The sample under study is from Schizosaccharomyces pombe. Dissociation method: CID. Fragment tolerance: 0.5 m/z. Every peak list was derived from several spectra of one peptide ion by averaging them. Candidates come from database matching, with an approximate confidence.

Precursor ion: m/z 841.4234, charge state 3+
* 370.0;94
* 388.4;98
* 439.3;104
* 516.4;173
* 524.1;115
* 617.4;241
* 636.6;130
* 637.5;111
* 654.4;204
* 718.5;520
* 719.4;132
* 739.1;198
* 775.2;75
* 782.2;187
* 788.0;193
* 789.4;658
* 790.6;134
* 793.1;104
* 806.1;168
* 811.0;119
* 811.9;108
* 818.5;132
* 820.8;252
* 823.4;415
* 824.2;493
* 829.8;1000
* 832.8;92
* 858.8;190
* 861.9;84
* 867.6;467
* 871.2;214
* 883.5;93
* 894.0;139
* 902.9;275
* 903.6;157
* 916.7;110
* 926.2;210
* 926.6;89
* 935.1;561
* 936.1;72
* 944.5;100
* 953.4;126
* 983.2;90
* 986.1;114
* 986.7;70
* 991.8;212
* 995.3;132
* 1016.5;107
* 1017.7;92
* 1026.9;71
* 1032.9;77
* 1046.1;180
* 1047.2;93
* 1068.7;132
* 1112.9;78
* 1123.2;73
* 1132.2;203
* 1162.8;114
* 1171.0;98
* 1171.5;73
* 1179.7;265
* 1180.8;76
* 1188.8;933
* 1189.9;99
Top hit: QLEVAIQTYC(cam)DGQNLATTQQLK
Assignment confidence: almost certain, 99%
PTMs: carbamidomethylation on C10 | Molecular formula: C107H176N30O38S | Bond coverage: 14 of 21 | Source protein: Acetyl-CoA carboxylase (cut6, P78820) | Location: 890-911
Identified fragments: 388.4 y(3), 516.4 y(4), 617.4 y(5), 654.4 b(6), 718.5 y(6), 719.4 y(6) M+1, 739.1 y(13)++, 789.4 y(7), 790.6 y(7) M+1, 811.0 b(14)++, 820.8 y(14)++, 867.6 b(15)++, 871.2 y(15)++, 883.5 b(8), 935.1 y(16)++, 953.4 b(17)++, 991.8 y(17)++, 1016.5 y(9), 1026.9 y(18)++, 1123.2 b(20)-H2O++, 1132.2 b(20)++ or y(20)-H2O++, 1179.7 b(21)-H2O++, 1188.8 b(21)++